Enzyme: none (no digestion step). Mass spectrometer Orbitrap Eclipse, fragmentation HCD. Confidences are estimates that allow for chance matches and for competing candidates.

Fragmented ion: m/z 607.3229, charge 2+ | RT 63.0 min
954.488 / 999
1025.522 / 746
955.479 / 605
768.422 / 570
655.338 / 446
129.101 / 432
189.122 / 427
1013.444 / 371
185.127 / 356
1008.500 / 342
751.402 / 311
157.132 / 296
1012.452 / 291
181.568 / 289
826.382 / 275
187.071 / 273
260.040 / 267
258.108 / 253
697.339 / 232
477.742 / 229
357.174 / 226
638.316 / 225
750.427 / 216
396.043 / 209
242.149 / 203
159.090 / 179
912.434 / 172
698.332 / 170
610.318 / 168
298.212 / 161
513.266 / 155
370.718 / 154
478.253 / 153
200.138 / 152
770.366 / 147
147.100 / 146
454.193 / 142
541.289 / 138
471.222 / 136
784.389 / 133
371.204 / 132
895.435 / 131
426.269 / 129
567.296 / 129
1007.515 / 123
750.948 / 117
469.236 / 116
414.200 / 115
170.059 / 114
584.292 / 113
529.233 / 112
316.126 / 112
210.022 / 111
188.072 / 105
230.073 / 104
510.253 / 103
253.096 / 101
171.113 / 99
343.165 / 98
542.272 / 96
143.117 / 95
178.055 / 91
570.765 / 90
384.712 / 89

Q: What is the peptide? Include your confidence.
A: ALLQDNIADAVA
Est. probability: 0.99

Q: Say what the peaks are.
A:
mz,ion
157.132,a2+
171.113,y2-H2O+
185.127,b2+
187.071,internal AD
189.122,y2+
242.149,y3-H2O+
258.108,internal ADA
298.212,b3+
357.174,y4-H2O+
426.269,b4+
638.316,b6-NH3+
655.338,b6+
751.402,b7-NH3+
768.422,b7+
770.366,y8-H2O+
954.488,b9+
1007.515,b10-H2O+
1008.500,b10-NH3+
1025.522,b10+

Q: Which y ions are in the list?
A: y2.

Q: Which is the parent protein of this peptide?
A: Lysozyme C (LYZ, P61626), residues 101 to 112.